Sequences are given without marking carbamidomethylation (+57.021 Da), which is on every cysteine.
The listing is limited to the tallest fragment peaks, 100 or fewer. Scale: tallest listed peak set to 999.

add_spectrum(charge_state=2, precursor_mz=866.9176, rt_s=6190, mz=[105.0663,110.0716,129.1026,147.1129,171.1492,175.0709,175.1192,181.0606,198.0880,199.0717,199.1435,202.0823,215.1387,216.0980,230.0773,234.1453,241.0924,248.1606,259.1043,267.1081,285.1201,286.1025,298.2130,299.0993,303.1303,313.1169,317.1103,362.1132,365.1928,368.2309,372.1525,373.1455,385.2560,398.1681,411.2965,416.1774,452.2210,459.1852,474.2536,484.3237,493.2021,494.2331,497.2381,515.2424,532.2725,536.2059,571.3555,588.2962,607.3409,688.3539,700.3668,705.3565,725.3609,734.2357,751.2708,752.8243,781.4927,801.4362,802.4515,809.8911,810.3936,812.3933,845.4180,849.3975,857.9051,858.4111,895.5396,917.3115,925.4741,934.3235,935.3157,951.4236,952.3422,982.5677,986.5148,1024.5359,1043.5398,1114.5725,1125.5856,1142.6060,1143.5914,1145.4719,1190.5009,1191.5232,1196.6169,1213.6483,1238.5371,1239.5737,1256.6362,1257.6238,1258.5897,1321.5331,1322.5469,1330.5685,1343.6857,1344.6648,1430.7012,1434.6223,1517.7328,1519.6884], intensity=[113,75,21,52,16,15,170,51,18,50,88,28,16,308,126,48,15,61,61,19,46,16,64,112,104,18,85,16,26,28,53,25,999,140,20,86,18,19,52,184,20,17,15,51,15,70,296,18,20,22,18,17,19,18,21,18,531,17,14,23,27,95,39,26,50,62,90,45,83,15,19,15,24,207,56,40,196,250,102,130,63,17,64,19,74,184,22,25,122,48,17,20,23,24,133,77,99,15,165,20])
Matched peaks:
175.0709 internal-SS
175.1192 y1
198.0880 b2-H2O
199.0717 b2-NH3
202.0823 internal-SN
216.0980 b2
285.1201 b3-H2O
286.1025 b3-NH3
303.1303 b3
362.1132 internal-SNC
368.2309 y3-NH3
372.1525 b4-H2O
385.2560 y3
459.1852 b5-H2O
484.3237 y4
571.3555 y5
734.2357 b7-NH3
751.2708 b7
781.4927 y7
857.9051 precursor-H2O^2
858.4111 precursor-NH3^2
895.5396 y8
934.3235 b9-H2O
935.3157 b9-NH3
952.3422 b9
982.5677 y9
1142.6060 y10
1256.6362 y11
1330.5685 b13-H2O
1343.6857 y12
1430.7012 y13
1517.7328 y14
Top candidate: SQSSSNCSNPISVPLR (confident)
Mods: only the fixed ones
Calculated mass: 1731.8210 Da
Error: -0.2 ppm
Matched intensity: 54%
Backbone bonds with an ion: 12 of 15
Protein's organism: Homo sapiens
Order taken from the database: S1-Q2, P10-I11, P14-L15

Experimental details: The origin of the sample is Homo sapiens. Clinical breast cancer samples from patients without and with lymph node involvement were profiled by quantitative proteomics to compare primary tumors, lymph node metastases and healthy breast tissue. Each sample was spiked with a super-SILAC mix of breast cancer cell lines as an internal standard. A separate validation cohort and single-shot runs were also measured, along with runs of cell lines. Conditions of this sample: strain: MCF7; material: cell line. Proteolysis: trypsin. Which fragmentation method? HCD.